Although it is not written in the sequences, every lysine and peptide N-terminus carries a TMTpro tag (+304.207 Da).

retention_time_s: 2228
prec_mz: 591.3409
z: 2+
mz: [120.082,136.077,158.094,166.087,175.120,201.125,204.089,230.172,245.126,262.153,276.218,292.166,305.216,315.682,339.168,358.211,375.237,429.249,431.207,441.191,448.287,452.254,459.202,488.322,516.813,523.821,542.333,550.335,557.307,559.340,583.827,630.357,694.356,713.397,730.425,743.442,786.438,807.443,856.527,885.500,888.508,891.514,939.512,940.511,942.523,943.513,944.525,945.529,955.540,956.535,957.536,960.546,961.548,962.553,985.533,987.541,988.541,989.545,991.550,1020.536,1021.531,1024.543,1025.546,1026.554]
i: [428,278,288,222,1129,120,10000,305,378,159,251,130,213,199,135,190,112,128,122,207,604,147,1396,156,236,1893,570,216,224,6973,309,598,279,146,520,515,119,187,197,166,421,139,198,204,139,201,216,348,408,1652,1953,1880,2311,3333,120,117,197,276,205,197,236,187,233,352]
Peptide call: M[+15.9949]NQLLSR
Match probability: 90%
Modifications: oxidation on M1; Chemical formula: C43[13C]7H89N13[15N]2O15S; Calculated monoisotopic mass: 1180.6559 Da; Precursor mass error: +9.6 ppm; Intensity explained: 27%; Cleavages seen: 5 of 6; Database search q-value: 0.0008; Precursor neutral mass: 1180.667 Da; Order taken from the database: N2-Q3
Fragment ions: y1-NH3 (158.094), y1 (175.120), y2-NH3 (245.126), y2 (262.153), whole tag (305.216), y3-NH3 (358.211), y3 (375.237), b1 (452.254), y4 (488.322), p-CH4SO²⁺ (559.340), b3-CH4SO (630.357), b3 (694.356), y6-NH3 (713.397), y6 (730.425), b4-CH4SO (743.442), b4 (807.443), b5-CH4SO (856.527), b6-H2O (989.545)

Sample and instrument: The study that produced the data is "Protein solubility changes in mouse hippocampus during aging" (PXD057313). This sample is of Mus musculus origin. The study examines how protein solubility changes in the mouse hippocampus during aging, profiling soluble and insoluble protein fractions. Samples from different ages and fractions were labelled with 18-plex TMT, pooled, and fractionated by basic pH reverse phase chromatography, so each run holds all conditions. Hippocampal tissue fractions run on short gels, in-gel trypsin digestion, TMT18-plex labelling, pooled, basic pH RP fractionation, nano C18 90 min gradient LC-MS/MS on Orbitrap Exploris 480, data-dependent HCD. Experimental condition: run type: fraction series; material: hippocampus; fraction: 9. The enzyme used for digestion was trypsin. For these measurements the instrument was Orbitrap Exploris 480 and fragmentation was done by HCD.